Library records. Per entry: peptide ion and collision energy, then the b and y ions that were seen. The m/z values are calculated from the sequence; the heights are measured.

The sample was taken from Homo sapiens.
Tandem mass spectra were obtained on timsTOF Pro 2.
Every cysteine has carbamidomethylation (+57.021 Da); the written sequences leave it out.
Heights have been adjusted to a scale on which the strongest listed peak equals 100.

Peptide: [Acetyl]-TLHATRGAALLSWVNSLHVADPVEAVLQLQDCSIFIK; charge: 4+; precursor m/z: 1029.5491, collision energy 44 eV
- 407.265  65 "y(3)"
- 461.249  76 "b(9)++"
- 517.791  75 "b(10)++"
- 520.349  54 "y(4)"
- 574.333  55 "b(11)++"
- 767.412  24 "y(6)"
- 767.919  57 "y(13)++"
- 817.444  61 "b(15)++"
- 882.439  50 "y(7)"
- 930.500  26 "y(16)++"
- 986.032  100 "b(18)++"
- 1010.498  55 "y(8)"
- 1035.566  20 "b(19)++"
- 1071.084  72 "b(20)++"
- 1123.582  59 "y(9)"
- 1128.598  56 "b(21)++"
- 1226.658  60 "b(23)++"
- 1251.640  25 "y(10)"
- 1291.180  25 "b(24)++"
- 1326.698  36 "b(25)++"
- 1364.724  28 "y(11)"
- 1376.232  33 "b(26)++"
- 1432.775  33 "b(27)++"
- 1463.793  58 "y(12)"

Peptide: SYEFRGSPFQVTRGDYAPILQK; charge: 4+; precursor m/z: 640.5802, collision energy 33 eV
- 275.171  60 "y(2)"
- 299.700  48 "y(5)++"
- 388.255  37 "y(3)"
- 414.188  60 "b(7)++"
- 462.714  47 "b(8)++"
- 598.392  30 "y(5)"
- 631.349  57 "y(11)++"
- 669.429  43 "y(6)"
- 680.883  89 "y(12)++"
- 683.315  14 "b(5)"
- 740.336  27 "b(6)"
- 744.912  65 "y(13)++"
- 778.386  100 "b(13)++"
- 818.446  62 "y(14)++"
- 827.368  29 "b(7)"
- 832.493  29 "y(7)"
- 864.410  78 "b(15)++"
- 866.973  48 "y(15)++"
- 945.942  31 "b(16)++"
- 981.461  55 "b(17)++"
- 1071.489  50 "b(9)"
- 1199.548  24 "b(10)"

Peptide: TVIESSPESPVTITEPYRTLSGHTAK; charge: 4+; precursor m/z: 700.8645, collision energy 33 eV
- 314.207  23 "b(3)"
- 319.198  29 "y(3)"
- 443.250  20 "b(4)"
- 530.282  18 "b(5)"
- 600.310  23 "y(6)"
- 615.833  43 "y(11)++"
- 617.314  28 "b(6)"
- 680.354  35 "y(12)++"
- 714.367  22 "b(7)"
- 730.878  33 "y(13)++"
- 787.420  24 "y(14)++"
- 837.944  29 "y(15)++"
- 843.409  14 "b(8)"
- 887.478  100 "y(16)++"
- 930.441  45 "b(9)"
- 936.005  35 "y(17)++"
- 970.543  25 "y(9)"
- 979.521  18 "y(18)++"
- 1044.042  19 "y(19)++"
- 1044.528  33 "b(19)++"
- 1092.568  31 "y(20)++"
- 1126.563  24 "b(11)"
- 1136.084  22 "y(21)++"
- 1179.600  7 "y(22)++"
- 1230.659  17 "y(11)"
- 1244.122  14 "y(23)++"
- 1460.749  20 "y(13)"

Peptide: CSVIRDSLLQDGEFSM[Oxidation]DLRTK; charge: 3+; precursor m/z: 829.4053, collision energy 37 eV
- 248.070  52 "b(2)"
- 404.262  47 "y(3)"
- 466.237  65 "b(8)++"
- 507.258  44 "y(8)++"
- 517.346  24 "y(4)"
- 522.779  69 "b(9)++"
- 586.808  99 "b(10)++"
- 600.290  55 "y(10)++"
- 632.373  40 "y(5)"
- 657.803  37 "y(11)++"
- 672.832  76 "b(12)++"
- 721.833  51 "y(12)++"
- 731.350  54 "b(6)"
- 737.354  98 "b(13)++"
- 778.375  48 "y(13)++"
- 779.408  55 "y(6)"
- 810.888  66 "b(14)++"
- 818.383  47 "b(7)"
- 866.440  74 "y(7)"
- 931.467  38 "b(8)"
- 935.946  13 "y(16)++"
- 985.435  47 "b(17)++"
- 1013.508  41 "y(8)"
- 1044.551  100 "b(9)"
- 1120.028  52 "b(19)++"
- 1142.551  21 "y(9)"
- 1170.552  56 "b(20)++"
- 1172.609  41 "b(10)"
- 1199.573  53 "y(10)"
- 1287.636  14 "b(11)"
- 1314.599  24 "y(11)"

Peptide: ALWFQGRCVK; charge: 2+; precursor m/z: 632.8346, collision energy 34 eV
- 246.181  11 "y(2)"
- 371.208  26 "b(3)"
- 406.212  6 "y(3)"
- 518.276  15 "b(4)"
- 562.313  11 "y(4)"
- 619.334  39 "y(5)"
- 646.335  1 "b(5)"
- 703.356  7 "b(6)"
- 747.393  41 "y(6)"
- 859.457  12 "b(7)"
- 894.461  100 "y(7)"
- 1019.488  9 "b(8)"
- 1080.541  22 "y(8)"
- 1118.556  8 "b(9)"
- 1193.625  8 "y(9)"

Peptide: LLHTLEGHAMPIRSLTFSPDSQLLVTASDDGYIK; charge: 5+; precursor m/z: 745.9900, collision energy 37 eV
- 364.234  27 "b(3)"
- 423.260  23 "y(3)"
- 451.248  50 "b(8)++"
- 465.282  51 "b(4)"
- 480.282  36 "y(4)"
- 485.230  54 "y(9)++"
- 486.767  37 "b(9)++"
- 534.764  45 "y(10)++"
- 552.287  53 "b(10)++"
- 595.309  29 "y(5)"
- 657.355  54 "b(12)++"
- 707.409  39 "b(6)"
- 710.336  35 "y(6)"
- 764.430  15 "b(7)"
- 778.922  41 "b(14)++"
- 797.368  31 "y(7)"
- 835.464  30 "b(15)++"
- 868.405  100 "y(8)"
- 885.988  43 "b(16)++"
- 901.489  21 "b(8)"
- 959.522  47 "b(17)++"
- 969.452  69 "y(9)"
- 1003.038  33 "b(18)++"
- 1051.564  37 "b(19)++"
- 1068.521  40 "y(10)"
- 1103.567  26 "b(10)"
- 1109.078  28 "b(20)++"
- 1152.594  18 "b(21)++"
- 1181.605  48 "y(11)"
- 1216.623  33 "b(22)++"
- 1294.689  53 "y(12)"

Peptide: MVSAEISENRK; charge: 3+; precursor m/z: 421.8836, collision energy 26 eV
- 373.711  68 "y(6)++"
- 417.257  43 "y(3)"
- 438.233  24 "y(7)++"
- 473.751  74 "y(8)++"
- 517.267  66 "y(9)++"
- 546.299  20 "y(4)"
- 566.801  56 "y(10)++"
- 633.331  84 "y(5)"
- 746.416  100 "y(6)"
- 875.458  49 "y(7)"
- 946.495  53 "y(8)"
- 1033.527  26 "y(9)"

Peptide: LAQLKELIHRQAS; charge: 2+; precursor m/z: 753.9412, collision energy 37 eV
- 305.146  67 "y(3)"
- 313.187  93 "b(3)"
- 426.271  83 "b(4)"
- 598.306  74 "y(5)"
- 683.409  54 "b(6)"
- 711.390  40 "y(6)"
- 824.474  72 "y(7)"
- 909.577  67 "b(8)"
- 953.516  52 "y(8)"
- 1046.636  38 "b(9)"
- 1081.611  27 "y(9)"
- 1194.695  100 "y(10)"